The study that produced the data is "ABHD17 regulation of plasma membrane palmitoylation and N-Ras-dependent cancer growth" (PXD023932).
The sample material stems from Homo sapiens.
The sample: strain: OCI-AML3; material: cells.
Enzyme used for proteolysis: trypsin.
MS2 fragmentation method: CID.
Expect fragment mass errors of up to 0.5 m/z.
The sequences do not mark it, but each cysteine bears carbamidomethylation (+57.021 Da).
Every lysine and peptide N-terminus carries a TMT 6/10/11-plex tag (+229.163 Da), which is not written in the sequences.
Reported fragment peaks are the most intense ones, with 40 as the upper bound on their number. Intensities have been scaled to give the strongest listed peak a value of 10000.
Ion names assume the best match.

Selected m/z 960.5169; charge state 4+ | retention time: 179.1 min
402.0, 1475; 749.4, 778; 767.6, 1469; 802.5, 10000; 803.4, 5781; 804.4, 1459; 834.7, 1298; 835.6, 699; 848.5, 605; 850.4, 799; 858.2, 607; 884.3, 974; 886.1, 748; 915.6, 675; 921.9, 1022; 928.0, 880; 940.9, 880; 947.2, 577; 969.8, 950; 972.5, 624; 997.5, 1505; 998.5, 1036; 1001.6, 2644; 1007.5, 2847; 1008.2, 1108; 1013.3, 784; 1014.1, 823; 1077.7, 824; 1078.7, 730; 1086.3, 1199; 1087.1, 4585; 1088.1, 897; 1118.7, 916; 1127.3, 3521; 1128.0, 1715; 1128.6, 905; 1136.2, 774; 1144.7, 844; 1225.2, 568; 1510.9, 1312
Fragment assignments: 402.0 [y8^2+], 802.5 [y8], 803.4 [y8 M+1], 834.7 [y17^2+], 850.4 [b6], 858.2 [b13^2+], 915.6 [y9], 997.5 [b7], 998.5 [b7 M+1], 1077.7 [b17-18^2+], 1086.3 [b17^2+], 1127.3 [b18-18^2+], 1144.7 [y22^2+], 1225.2 [b20-18^2+]
Sequence: AEVTGYFPLGTWYDLQTVPVEALGSLPPPPAAPR
Confidence: weak, 60%
Alternative assignments: none of these - weak, 40%
Neutral mass: 3838.038 Da